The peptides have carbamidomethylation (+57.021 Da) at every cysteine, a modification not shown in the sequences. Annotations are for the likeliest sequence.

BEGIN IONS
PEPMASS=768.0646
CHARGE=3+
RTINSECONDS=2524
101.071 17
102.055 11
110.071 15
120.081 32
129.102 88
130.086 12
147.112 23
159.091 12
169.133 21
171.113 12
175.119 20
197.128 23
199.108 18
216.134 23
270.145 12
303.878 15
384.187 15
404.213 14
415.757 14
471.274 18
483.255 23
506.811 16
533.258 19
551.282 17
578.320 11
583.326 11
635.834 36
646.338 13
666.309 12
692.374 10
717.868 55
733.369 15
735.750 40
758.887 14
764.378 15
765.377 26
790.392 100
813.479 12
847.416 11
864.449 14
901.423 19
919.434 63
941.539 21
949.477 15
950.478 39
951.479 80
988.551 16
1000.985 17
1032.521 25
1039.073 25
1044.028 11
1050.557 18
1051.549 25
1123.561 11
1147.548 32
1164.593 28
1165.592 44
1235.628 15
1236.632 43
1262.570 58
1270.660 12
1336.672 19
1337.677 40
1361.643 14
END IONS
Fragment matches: 147.112 y1 +K; 404.213 y3 +QE; 533.258 y4 +E; 646.338 y5 +L; 733.369 y6 +S; 790.392 y7 +G; 919.434 y8 +E; 1032.521 y9 +L; 1147.548 y10 +D; 1262.570 y11 +D; 1361.643 y12 +V; 1044.028 y18 2+; 216.134 b2 +SK; 813.479 b7; 941.539 b8 +Q; 471.274 b8 2+; 578.320 b10 2+ +VD; 1270.660 b11 +D; 635.834 b11 2+; 692.374 b12 2+ +L; 129.102 y1-H2O; 130.086 y1-NH3; 901.423 y8-H2O; 199.108 b2-NH3; 101.071 imm(Q); 102.055 imm(E)
First choice: SKVKLEQQVDDLEGSLEQEK
Assignment confidence: 99%
Mods: none
Molecular formula: C97H164N26O38
Calculated mass: 2301.1700 Da
Precursor mass error: +0.9 ppm
Share of listed intensity explained: 44%
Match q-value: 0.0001
Protein match: Myosin-6 (MYH6, P13533)
Position in protein: 1025-1044
Measured neutral mass: 2301.172 Da

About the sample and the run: The sample was taken from Homo sapiens. Sample conditions: material: right atrium biopsy; clinical group: mitral valve regurgitation; fraction: 8. Digested with trypsin. Tandem mass spectra were obtained on Q Exactive by means of HCD fragmentation.